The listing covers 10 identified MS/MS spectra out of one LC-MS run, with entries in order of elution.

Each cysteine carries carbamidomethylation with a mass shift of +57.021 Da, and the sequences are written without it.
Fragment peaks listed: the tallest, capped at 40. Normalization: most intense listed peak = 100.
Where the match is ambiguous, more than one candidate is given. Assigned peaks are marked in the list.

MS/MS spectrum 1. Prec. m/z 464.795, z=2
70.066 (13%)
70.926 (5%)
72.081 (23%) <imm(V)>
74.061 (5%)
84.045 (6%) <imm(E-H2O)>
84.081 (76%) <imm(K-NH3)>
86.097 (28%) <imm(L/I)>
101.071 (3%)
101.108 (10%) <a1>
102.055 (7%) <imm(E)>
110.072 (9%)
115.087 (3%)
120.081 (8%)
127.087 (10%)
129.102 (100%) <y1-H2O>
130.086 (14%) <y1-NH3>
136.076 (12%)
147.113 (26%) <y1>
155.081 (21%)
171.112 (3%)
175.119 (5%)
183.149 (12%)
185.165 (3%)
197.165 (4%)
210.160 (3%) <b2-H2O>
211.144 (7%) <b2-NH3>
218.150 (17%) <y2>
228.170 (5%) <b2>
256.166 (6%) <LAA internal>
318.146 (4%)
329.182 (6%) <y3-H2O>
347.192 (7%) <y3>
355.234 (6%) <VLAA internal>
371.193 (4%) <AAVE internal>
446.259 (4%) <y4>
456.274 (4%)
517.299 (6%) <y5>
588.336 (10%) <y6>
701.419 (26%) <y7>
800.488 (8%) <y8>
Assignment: KVLAAVEAK
Reliability: 99%
Lower-ranked matches: none found
Mods: none
Chemical formula: C42H77N11O12
Theoretical neutral mass: 927.5753 Da
Matched intensity: 76%
Cleavages seen: 8 of 8
Neutral mass: 927.575 Da
Order not shown by the fragments: none

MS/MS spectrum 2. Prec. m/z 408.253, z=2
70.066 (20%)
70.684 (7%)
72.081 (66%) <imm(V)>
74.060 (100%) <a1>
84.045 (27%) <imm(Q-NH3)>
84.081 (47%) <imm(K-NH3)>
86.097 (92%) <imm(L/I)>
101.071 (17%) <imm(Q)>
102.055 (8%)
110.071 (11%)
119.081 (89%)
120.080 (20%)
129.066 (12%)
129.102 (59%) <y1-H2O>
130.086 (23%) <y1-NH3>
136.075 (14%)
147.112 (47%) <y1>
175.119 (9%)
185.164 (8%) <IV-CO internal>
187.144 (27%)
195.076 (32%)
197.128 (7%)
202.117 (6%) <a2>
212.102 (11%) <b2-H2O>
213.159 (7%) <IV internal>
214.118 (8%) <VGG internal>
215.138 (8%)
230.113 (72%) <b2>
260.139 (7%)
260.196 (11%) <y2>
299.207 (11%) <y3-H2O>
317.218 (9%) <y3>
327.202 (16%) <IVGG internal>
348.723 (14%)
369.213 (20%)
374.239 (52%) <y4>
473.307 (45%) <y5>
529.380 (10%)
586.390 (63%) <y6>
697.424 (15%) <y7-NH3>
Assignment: TQIVGGLK
Reliability: 99%
Lower-ranked matches: none found
Mods: none
Chemical formula: C36H66N10O11
Theoretical neutral mass: 814.4913 Da
Matched intensity: 72%
Cleavages seen: 6 of 7
Neutral mass: 814.491 Da
Order not shown by the fragments: T1-Q2

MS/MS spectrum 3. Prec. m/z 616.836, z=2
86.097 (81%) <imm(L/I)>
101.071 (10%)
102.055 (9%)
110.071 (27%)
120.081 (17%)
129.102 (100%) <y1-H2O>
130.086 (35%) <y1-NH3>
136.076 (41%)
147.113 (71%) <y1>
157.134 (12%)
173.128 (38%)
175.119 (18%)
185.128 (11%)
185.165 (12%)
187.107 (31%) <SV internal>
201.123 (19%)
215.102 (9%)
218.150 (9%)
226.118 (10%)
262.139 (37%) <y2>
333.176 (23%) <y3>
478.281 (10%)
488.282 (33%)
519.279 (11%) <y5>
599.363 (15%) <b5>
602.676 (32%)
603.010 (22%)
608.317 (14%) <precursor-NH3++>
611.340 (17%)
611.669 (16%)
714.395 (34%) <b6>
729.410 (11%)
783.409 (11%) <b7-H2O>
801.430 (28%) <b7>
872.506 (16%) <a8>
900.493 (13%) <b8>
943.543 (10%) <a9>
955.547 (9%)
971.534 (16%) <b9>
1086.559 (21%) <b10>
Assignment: RVLVMDSVADK
Reliability: 99%
Lower-ranked matches: none found
Mods: none
Chemical formula: C52H93N15O17S
Theoretical neutral mass: 1231.6595 Da
Matched intensity: 59%
Cleavages seen: 6 of 10
Neutral mass: 1231.657 Da
Order not shown by the fragments: R1-M5

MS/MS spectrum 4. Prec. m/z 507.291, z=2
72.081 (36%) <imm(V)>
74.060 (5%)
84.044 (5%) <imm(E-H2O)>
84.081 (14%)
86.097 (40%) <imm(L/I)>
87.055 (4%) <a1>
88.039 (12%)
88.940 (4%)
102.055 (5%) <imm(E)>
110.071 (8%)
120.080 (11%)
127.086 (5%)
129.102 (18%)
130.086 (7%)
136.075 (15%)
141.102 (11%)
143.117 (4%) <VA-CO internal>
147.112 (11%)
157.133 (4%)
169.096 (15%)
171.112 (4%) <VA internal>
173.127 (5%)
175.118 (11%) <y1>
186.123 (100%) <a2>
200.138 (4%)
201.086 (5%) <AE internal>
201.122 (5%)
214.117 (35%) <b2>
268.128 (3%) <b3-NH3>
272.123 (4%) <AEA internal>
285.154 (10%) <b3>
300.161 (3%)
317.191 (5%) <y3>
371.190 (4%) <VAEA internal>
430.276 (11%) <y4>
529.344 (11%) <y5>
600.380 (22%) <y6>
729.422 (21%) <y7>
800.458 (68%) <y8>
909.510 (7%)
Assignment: NVAEAVIAAR
Reliability: 99%
Lower-ranked matches: none found
Mods: none
Chemical formula: C43H76N14O14
Theoretical neutral mass: 1012.5665 Da
Matched intensity: 71%
Cleavages seen: 7 of 9
Neutral mass: 1012.567 Da
Order not shown by the fragments: N1-V2

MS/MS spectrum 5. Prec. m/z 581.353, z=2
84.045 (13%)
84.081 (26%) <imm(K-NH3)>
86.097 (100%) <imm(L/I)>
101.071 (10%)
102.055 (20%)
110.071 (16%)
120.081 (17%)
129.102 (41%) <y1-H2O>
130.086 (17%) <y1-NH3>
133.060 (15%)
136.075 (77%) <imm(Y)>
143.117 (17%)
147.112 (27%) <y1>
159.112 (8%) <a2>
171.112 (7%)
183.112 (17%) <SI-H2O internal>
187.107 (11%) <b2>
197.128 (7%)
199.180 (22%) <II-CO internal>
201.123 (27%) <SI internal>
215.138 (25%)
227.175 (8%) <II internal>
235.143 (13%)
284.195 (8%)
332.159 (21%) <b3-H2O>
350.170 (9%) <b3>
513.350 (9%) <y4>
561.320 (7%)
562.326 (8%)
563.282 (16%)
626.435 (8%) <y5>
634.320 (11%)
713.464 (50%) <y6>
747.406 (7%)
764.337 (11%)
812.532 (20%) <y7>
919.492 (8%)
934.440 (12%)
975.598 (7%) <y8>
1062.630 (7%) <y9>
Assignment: VSYVSIIRPK
Reliability: 99%
Lower-ranked matches: none found
Mods: none
Chemical formula: C54H92N14O14
Theoretical neutral mass: 1160.6917 Da
Matched intensity: 67%
Cleavages seen: 7 of 9
Neutral mass: 1160.691 Da
Order not shown by the fragments: I7-P9
Further peaks fit a co-eluting peptide: EITALAPSTMK, charge 2, m/z 581.31; its peaks: 563.28 is y5; 634.32 is y6; 747.41 is y7; 919.49 is y9

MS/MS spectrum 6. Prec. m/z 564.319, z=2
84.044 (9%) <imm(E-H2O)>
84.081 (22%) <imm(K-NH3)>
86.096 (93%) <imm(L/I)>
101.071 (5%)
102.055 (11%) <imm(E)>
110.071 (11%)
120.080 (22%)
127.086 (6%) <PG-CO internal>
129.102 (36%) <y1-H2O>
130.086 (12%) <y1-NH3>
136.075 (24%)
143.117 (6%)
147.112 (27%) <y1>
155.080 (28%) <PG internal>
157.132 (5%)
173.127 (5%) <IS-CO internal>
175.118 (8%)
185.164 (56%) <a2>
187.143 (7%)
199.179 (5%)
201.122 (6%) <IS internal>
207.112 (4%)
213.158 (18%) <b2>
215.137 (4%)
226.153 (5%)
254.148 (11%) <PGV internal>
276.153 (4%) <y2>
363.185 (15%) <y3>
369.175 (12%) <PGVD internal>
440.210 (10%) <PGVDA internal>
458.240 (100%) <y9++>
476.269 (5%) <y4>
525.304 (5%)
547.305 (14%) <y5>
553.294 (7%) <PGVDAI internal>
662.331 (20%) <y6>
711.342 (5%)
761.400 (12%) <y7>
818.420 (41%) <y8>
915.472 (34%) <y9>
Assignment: VLPGVDAISEK
Reliability: 99%
Lower-ranked matches: none found
Mods: none
Chemical formula: C50H86N12O17
Theoretical neutral mass: 1126.6234 Da
Matched intensity: 84%
Cleavages seen: 9 of 10
Neutral mass: 1126.623 Da
Order not shown by the fragments: V1-L2

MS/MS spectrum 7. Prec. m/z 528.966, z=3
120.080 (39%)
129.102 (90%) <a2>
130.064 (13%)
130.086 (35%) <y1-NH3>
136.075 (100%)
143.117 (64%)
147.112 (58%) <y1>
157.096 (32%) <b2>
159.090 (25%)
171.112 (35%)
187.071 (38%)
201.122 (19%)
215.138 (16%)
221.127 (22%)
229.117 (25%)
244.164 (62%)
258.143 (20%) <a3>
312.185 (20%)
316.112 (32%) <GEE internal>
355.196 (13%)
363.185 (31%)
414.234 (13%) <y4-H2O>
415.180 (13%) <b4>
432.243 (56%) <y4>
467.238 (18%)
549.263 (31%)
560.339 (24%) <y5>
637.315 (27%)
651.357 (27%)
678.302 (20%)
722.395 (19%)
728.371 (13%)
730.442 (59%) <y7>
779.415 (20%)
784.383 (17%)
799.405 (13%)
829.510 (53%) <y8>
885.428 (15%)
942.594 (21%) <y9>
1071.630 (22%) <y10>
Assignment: VGEEVEIVGIKPTSK
Reliability: 99%
Lower-ranked matches: none found
Mods: none
Chemical formula: C70H121N17O24
Theoretical neutral mass: 1583.8770 Da
Matched intensity: 42%
Cleavages seen: 9 of 14
Neutral mass: 1583.876 Da
Order not shown by the fragments: V1-G2, G9-I10, P12-S14

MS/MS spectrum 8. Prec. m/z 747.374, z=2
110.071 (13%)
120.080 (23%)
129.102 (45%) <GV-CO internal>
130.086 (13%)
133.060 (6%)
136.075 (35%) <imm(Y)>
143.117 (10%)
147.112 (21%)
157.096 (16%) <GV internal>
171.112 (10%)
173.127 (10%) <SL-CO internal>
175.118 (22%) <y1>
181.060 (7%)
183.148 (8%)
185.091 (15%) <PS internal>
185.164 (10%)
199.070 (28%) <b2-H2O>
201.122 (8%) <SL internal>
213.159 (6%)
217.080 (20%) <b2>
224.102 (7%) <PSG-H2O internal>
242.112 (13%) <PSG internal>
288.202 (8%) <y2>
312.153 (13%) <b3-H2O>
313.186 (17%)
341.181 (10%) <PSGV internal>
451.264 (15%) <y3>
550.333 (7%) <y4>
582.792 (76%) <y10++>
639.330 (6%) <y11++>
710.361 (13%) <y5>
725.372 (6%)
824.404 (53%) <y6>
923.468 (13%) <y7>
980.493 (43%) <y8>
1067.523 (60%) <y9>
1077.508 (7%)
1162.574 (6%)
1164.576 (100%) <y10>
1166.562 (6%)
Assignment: ESLPSGVNCVYIR
Reliability: 99%
Lower-ranked matches: none found
Mods: only the fixed ones
Chemical formula: C64H104N18O21S
Theoretical neutral mass: 1492.7344 Da
Matched intensity: 79%
Cleavages seen: 11 of 12
Neutral mass: 1492.733 Da
Order not shown by the fragments: E1-S2

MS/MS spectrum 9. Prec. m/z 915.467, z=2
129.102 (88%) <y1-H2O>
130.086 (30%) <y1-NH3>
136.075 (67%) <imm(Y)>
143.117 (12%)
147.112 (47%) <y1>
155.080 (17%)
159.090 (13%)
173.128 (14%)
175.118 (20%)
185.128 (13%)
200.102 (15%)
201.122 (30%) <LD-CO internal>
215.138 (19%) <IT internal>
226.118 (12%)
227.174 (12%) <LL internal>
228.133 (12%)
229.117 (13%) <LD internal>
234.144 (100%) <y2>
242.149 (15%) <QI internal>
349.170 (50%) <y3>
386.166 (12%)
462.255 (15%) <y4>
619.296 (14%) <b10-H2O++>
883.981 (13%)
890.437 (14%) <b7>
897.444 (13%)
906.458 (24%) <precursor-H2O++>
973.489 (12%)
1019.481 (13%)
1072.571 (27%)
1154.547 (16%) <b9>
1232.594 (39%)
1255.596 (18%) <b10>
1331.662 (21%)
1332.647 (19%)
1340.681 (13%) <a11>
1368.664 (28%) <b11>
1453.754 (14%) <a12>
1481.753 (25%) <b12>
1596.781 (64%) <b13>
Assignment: ESREFQITYTLLDSK
Reliability: 99%
Lower-ranked matches: none found
Mods: none
Chemical formula: C81H128N20O28
Theoretical neutral mass: 1828.9207 Da
Matched intensity: 71%
Cleavages seen: 7 of 14
Neutral mass: 1828.919 Da
Order not shown by the fragments: E1-I7, T8-Y9

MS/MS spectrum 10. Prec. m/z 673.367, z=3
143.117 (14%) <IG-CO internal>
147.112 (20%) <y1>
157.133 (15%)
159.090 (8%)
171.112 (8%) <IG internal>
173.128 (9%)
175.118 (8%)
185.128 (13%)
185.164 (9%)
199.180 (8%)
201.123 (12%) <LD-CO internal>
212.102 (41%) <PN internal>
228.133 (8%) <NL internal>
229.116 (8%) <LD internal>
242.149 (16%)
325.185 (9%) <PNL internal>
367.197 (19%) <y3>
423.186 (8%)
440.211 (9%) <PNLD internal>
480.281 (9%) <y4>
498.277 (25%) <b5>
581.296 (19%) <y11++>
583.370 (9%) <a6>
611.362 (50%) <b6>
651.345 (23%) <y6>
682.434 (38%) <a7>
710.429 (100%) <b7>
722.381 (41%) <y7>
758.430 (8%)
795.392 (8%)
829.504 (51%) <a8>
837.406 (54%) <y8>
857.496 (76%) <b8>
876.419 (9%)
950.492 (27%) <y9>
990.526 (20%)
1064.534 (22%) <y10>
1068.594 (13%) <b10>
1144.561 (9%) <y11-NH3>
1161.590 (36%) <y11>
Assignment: GRANVLVFPNLDAGNIGYK
Reliability: 99%
Lower-ranked matches: none found
Mods: none
Chemical formula: C91H144N26O26
Theoretical neutral mass: 2017.0745 Da
Matched intensity: 84%
Cleavages seen: 12 of 18
Neutral mass: 2017.079 Da
Order not shown by the fragments: G1-V5, G14-N15, G17-Y18

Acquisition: The proteins had been digested by trypsin. Instrument: Q Exactive Plus (fragmentation by HCD).